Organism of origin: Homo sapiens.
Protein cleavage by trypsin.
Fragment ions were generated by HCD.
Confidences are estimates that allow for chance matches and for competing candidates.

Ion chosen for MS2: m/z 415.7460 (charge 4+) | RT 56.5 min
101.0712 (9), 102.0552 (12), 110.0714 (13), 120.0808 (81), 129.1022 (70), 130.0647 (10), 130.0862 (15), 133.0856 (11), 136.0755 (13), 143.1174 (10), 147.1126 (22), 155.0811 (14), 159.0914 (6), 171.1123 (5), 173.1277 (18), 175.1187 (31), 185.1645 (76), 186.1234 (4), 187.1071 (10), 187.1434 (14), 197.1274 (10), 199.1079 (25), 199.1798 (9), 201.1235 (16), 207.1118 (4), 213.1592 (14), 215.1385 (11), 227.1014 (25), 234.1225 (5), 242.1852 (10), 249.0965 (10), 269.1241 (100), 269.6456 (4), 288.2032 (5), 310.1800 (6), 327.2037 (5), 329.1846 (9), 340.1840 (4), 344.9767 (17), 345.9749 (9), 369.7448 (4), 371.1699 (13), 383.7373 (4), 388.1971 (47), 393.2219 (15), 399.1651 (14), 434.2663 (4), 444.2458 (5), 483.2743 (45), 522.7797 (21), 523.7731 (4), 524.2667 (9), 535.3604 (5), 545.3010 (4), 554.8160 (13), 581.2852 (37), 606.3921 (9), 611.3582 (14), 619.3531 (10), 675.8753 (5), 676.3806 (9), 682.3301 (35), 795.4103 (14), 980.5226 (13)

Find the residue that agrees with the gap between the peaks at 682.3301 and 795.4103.
It works out to 113.0802, which fits leucine or isoleucine (L/I) (residue mass 113.0841).

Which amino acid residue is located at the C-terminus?
Arginine, i.e. R.

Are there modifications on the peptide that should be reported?
No, none to report.

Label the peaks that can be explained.
175.12 y1 +R, 393.22 y3 +AF, 524.27 y4 +M, 581.29 y5 +G, 682.33 y6 +T, 795.41 y7 +L, 980.52 y9 +GK, 554.82 y10^2 +K, 611.36 y11^2 +L, 675.88 y12^2 +E, 483.27 y13^3 +P, 213.16 b2 +VI, 185.16 a2, 340.18 int. IPE, 102.06 immonium E, 120.08 immonium F

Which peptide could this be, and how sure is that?
#1 VIPELKGKLTGMAFR | confident, 99%

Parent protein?
Glyceraldehyde-3-phosphate dehydrogenase, testis-specific (GAPDHS, O14556), residues 292 to 306.

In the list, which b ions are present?
b2.

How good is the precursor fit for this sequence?
By calculation the m/z is 415.7458, which means an error of +0.4 ppm.